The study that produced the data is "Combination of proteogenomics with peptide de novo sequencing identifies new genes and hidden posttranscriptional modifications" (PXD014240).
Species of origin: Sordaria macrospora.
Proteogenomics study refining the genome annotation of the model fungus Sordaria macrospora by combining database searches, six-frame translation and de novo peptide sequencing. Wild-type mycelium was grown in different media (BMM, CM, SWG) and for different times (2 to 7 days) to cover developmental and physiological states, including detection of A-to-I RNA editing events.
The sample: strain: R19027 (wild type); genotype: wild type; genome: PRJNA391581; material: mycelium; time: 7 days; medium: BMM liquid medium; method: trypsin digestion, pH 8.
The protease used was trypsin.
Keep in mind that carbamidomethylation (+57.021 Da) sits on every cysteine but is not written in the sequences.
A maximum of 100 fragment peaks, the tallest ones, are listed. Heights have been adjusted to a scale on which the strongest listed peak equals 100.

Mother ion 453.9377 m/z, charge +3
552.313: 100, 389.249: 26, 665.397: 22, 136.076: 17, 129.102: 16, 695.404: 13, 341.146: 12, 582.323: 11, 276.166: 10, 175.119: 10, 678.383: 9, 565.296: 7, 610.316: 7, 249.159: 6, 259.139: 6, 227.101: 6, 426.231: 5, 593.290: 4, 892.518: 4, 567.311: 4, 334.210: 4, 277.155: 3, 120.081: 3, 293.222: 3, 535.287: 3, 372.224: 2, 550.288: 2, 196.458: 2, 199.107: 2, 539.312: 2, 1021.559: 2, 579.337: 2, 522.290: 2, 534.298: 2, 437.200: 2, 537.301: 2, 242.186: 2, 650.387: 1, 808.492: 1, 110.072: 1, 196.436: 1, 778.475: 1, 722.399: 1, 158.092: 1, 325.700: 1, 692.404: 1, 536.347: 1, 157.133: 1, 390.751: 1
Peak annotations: 175.12 -> y1 +R, 276.17 -> y2 +T, 389.25 -> y3 +L, 552.31 -> y4 +Y, 665.40 -> y5 +L, 778.48 -> y6 +L, 892.52 -> y7 +N, 1021.56 -> y8 +E, 242.19 -> b2 +LK, 582.32 -> b5 +PEN, 695.40 -> b6 +L, 808.49 -> b7 +L, 158.09 -> y1-NH3, 259.14 -> y2-NH3, 372.22 -> y3-NH3, 534.30 -> y4-H2O, 535.29 -> y4-NH3, 565.30 -> b5-NH3, 678.38 -> b6-NH3, 199.11 -> int. PE-CO, 227.10 -> int. PE, 249.16 -> int. LY-CO, 277.16 -> int. LY, 341.15 -> int. PEN, 567.31 -> int. PENLL, 136.08 -> Y immonium
Matches:
1) LKPENLLYLTR | 98%
Modifications: none
Molecular formula: C63H106N16O17
Calculated monoisotopic mass: 1358.7922 Da
Error: -0.7 ppm
Matched intensity: 81%
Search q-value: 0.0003
Protein match: calcium/calmodulin-dependent protein kinase (SMACR_04619, A0A8S9A796)
Neutral mass: 1358.791 Da
Specificity: one end was not made by the enzyme